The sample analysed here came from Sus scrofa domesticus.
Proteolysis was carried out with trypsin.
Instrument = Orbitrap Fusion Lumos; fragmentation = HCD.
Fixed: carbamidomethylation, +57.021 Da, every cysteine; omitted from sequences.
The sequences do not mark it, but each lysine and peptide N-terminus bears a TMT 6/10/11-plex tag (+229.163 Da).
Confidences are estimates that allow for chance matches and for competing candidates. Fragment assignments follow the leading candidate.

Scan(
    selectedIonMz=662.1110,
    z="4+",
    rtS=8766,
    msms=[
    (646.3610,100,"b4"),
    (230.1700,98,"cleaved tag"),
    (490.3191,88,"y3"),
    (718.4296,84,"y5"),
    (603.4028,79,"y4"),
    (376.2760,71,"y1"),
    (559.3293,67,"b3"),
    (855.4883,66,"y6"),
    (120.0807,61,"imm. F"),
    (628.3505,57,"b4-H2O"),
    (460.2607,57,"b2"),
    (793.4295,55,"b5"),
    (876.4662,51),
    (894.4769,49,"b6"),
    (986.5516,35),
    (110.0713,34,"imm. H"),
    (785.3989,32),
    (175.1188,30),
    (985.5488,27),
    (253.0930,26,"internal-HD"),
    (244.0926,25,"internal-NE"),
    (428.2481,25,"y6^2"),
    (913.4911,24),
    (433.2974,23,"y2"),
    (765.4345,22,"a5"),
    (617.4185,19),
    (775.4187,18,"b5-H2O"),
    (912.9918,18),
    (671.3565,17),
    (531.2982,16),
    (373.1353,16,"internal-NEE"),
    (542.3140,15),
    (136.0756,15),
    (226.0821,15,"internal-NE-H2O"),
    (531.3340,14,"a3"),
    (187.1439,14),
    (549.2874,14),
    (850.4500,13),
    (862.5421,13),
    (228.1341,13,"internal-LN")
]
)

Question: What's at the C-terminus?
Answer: Lysine, K.

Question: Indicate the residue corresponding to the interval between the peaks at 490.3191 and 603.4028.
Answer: The distance between the peaks is 113.0837, which fits the residue mass of leucine or isoleucine (L/I), 113.0841.

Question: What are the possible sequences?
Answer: {"TEVSFTLNEELANIHDIGGK": "secure"}

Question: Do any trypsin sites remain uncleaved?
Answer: There are none.